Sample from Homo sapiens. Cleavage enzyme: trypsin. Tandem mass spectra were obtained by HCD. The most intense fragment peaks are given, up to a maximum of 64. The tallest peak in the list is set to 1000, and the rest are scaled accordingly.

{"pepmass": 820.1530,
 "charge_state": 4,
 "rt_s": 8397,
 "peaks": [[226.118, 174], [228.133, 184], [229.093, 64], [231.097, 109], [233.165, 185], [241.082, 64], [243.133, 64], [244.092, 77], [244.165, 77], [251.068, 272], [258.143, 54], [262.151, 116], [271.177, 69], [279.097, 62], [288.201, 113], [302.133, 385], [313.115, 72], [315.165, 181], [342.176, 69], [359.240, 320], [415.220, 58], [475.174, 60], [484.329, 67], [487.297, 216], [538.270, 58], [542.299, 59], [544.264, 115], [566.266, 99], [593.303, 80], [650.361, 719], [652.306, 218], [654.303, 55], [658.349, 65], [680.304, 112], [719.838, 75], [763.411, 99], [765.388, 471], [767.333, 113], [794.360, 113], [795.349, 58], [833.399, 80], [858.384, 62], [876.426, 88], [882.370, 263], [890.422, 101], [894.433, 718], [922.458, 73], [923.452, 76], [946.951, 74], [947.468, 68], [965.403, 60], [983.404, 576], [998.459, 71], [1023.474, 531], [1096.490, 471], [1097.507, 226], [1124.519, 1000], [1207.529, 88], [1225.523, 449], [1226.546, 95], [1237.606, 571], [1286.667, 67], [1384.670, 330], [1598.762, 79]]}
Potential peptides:
#1 SVQNHNNKSVNESLNNLFITEEDYQALR with an M+1 precursor (90%)
Molecular formula: C139H218N42O50; Intensity explained: 56%; Bond coverage: 18 of 27; Species: Homo sapiens; Residues whose order the peaks leave open: S1-Q3, N4-H5, S9-S13, L14-N15, L27-R28
Assigned peaks: 228.133 is int. VQ, 229.093 is int. NN, 231.097 is int. TE, 244.092 is int. NE, 271.177 is y2-17, 279.097 is int. DY, 288.201 is y2, 315.165 is b3, 342.176 is int. VQN, 359.240 is y3, 487.297 is y4, 538.270 is a5, 566.266 is b5, 650.361 is y5, 680.304 is b6, 719.838 is b13^2+, 765.388 is y6, 794.360 is b7, 833.399 is b15^2+, 876.426 is b23^3+, 890.422 is b16^2+, 894.433 is y7, 922.458 is b8, 946.951 is b17^2+, 1023.474 is y8, 1124.519 is y9, 1237.606 is y10, 1384.670 is y11